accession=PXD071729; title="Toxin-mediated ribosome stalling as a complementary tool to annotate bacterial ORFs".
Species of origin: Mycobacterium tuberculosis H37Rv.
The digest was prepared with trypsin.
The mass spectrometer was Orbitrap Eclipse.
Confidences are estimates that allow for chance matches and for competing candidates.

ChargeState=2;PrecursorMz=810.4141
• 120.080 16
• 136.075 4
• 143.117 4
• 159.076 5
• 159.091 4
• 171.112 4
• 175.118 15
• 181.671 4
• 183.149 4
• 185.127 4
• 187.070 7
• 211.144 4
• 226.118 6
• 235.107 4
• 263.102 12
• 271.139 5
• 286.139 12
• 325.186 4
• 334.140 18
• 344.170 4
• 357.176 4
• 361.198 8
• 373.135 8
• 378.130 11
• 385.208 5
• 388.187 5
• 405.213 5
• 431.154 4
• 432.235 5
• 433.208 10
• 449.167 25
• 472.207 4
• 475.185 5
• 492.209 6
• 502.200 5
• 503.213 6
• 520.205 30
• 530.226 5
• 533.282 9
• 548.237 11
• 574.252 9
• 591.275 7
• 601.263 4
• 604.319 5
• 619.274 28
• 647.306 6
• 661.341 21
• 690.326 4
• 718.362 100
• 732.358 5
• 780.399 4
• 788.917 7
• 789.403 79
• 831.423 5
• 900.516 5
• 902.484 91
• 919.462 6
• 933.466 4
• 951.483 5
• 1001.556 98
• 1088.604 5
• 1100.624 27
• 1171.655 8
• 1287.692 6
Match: ADFDAVVLAGGATAWR (99%)
Modifications: none
Calculated mass: 1618.8104 Da
Share of listed intensity explained: 82%
Backbone bonds with an ion: 14 of 15
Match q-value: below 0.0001
Protein's organism: Mycobacterium tuberculosis
Precursor neutral mass: 1618.814 Da
Labelled peaks:
• 120.080 16 = immonium F
• 136.075 4 = n/a
• 143.117 4 = internal AV-CO
• 159.076 5 = a2
• 159.091 4 = immonium W
• 171.112 4 = internal AV
• 175.118 15 = y1
• 181.671 4 = n/a
• 183.149 4 = n/a
• 185.127 4 = internal LA
• 187.070 7 = b2
• 211.144 4 = n/a
• 226.118 6 = n/a
• 235.107 4 = internal DF-CO
• 263.102 12 = internal DF
• 271.139 5 = n/a
• 286.139 12 = internal DAV
• 325.186 4 = n/a
• 334.140 18 = b3
• 344.170 4 = y2-NH3
• 357.176 4 = n/a
• 361.198 8 = y2
• 373.135 8 = n/a
• 378.130 11 = internal DFD
• 385.208 5 = internal DAVV
• 388.187 5 = n/a
• 405.213 5 = n/a
• 431.154 4 = b4-H2O
• 432.235 5 = y3
• 433.208 10 = internal FDAV
• 449.167 25 = b4
• 472.207 4 = n/a
• 475.185 5 = n/a
• 492.209 6 = a5
• 502.200 5 = n/a
• 503.213 6 = n/a
• 520.205 30 = b5
• 530.226 5 = n/a
• 533.282 9 = y4
• 548.237 11 = n/a
• 574.252 9 = n/a
• 591.275 7 = a6
• 601.263 4 = b6-H2O
• 604.319 5 = y5
• 619.274 28 = b6
• 647.306 6 = n/a
• 661.341 21 = y6
• 690.326 4 = n/a
• 718.362 100 = y7
• 732.358 5 = n/a
• 780.399 4 = n/a
• 788.917 7 = n/a
• 789.403 79 = y8
• 831.423 5 = b8
• 900.516 5 = n/a
• 902.484 91 = y9
• 919.462 6 = n/a
• 933.466 4 = n/a
• 951.483 5 = n/a
• 1001.556 98 = y10
• 1088.604 5 = n/a
• 1100.624 27 = y11
• 1171.655 8 = y12
• 1287.692 6 = n/a